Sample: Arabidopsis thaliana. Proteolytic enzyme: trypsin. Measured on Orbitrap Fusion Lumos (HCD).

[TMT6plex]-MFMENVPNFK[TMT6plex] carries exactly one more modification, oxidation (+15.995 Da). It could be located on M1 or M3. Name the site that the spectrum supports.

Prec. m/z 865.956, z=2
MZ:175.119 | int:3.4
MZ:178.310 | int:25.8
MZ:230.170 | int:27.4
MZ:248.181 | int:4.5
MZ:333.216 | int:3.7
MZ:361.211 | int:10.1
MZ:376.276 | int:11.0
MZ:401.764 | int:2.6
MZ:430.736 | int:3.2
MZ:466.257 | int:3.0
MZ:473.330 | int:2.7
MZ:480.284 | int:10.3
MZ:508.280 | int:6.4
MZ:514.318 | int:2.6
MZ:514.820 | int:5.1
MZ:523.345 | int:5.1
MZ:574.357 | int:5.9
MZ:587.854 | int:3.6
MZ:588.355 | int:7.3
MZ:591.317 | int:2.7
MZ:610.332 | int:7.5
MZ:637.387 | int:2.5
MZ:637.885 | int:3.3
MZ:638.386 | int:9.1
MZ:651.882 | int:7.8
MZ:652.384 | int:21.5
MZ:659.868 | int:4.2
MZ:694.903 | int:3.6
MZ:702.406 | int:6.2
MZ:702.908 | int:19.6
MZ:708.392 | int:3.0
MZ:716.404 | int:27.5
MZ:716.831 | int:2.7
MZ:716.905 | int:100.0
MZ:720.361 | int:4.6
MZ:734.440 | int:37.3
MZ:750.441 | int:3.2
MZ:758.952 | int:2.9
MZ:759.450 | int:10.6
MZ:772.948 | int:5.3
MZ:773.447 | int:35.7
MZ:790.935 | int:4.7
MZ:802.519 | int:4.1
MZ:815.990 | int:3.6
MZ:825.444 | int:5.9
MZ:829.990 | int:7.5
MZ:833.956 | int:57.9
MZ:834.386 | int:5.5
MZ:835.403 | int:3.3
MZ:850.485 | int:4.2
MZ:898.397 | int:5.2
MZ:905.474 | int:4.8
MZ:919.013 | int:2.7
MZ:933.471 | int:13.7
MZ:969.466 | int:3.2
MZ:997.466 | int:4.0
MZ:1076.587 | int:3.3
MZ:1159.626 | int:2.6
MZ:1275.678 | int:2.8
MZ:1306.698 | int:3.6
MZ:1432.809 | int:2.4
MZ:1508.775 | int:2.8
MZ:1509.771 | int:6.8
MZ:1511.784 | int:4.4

M3 is the modified position, so the peptide reads [TMT6plex]-MFM[Oxidation]ENVPNFK[TMT6plex]. b1+ at 361.211 and b2+ at 508.280 will fit M3 but will not fit M1.

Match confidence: 99%
Labelled peaks: y1+ = 376.276; y2+ = 523.345; y3+ = 637.387; y4+ = 734.440; y7+ = 1076.587; b1+ = 361.211; b2+ = 508.280; b5+ = 898.397; b6+ = 997.466; y8-CH4SO+ = 1159.626; y9-CH4SO+ = 1306.698; b3-CH4SO+ = 591.317; b4-CH4SO+ = 720.361; b6-CH4SO+ = 933.471; a1+ = 333.216; a2+ = 480.284; precursor-CH4SO++ = 833.956; tag ion = 230.170